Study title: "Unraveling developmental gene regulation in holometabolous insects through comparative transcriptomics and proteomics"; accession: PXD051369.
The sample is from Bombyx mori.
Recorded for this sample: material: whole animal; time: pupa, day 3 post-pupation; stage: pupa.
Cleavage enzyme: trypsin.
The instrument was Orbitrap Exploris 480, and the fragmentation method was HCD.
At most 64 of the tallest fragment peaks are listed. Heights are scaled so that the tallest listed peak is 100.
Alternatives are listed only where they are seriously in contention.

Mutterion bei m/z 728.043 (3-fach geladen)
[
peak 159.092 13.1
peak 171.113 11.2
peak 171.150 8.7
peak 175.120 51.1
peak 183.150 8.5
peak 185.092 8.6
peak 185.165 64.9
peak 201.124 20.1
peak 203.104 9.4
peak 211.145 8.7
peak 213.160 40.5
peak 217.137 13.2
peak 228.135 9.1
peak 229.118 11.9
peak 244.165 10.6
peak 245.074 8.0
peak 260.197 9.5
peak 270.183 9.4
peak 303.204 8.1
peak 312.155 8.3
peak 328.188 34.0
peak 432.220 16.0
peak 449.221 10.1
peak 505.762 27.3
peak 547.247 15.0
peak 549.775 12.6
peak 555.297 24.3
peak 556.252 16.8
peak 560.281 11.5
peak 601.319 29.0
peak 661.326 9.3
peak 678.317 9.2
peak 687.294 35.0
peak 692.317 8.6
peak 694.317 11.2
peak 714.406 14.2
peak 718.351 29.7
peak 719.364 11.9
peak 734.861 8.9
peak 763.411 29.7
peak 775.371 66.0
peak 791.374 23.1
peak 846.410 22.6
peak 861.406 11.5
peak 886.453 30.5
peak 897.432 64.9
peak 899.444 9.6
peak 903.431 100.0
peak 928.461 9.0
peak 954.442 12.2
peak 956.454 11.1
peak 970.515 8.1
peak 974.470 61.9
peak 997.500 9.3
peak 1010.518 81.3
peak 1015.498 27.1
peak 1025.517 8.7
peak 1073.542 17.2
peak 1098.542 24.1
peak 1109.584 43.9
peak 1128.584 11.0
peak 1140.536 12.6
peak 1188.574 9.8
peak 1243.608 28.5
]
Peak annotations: 175.120 [y1]; 560.281 [y5]; 661.326 [y6]; 718.351 [y7]; 775.371 [y8]; 846.410 [y9]; 903.431 [y10]; 974.470 [y11]; 1073.542 [y12]; 556.252 [b5]; 687.294 [b6]; 897.432 [b8]; 449.221 [b8(2+)]; 1010.518 [b9]; 505.762 [b9(2+)]; 1109.584 [b10]; 555.297 [b10(2+)]; 956.454 [y11-H2O]; 171.113 [int(VA)]; 183.150 [int(PL-CO)]; 185.165 [int(IV-CO)]; 211.145 [int(PL)]; 213.160 [int(IV)]; 228.135 [int(VAG)]; 270.183 [int(VVA)]
Best hit: AAEHFMPLIVVAGAGGTAQGER
Probability: 98%
Modified residues: none
Intensity explained: 60%
Observed mass: 2181.107 Da